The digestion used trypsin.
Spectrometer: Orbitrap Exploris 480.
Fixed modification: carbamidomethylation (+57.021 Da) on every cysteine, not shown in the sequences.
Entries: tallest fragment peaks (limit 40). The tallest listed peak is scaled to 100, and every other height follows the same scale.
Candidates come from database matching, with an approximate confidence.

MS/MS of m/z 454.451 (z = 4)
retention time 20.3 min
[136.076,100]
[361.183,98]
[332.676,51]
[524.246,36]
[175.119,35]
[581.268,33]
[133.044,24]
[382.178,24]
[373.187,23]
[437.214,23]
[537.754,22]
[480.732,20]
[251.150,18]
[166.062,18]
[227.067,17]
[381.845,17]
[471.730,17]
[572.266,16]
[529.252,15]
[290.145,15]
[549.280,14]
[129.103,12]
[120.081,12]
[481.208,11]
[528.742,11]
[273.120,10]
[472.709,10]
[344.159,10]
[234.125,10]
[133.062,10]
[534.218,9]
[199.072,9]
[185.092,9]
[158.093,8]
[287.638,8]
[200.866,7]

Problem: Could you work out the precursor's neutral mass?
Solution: It is 1813.775 Da, since (m/z − 1.00728) × 4 gives that value.

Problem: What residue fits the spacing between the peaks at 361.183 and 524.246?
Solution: The gap equals 163.063 and corresponds to tyrosine (Y), which has a residue mass of 163.063.

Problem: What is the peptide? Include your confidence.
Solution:
1) IHDIAHGESNCGYADR, 99%

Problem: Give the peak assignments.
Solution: 175.119 [y1], 290.145 [y2], 361.183 [y3], 524.246 [y4], 581.268 [y5], 251.150 [b2], 437.214 [b8²⁺], 480.732 [b9²⁺], 537.754 [b10²⁺], 158.093 [y1-NH3], 273.120 [y2-NH3], 344.159 [y3-NH3], 471.730 [b9-H2O²⁺], 528.742 [b10-H2O²⁺], 133.044 [imm C(cam)], 136.076 [imm Y]

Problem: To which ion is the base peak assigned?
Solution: m/z 136.076 is imm Y: the immonium ion of tyrosine.

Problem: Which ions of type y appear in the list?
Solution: y1, y2, y3, y4 and y5.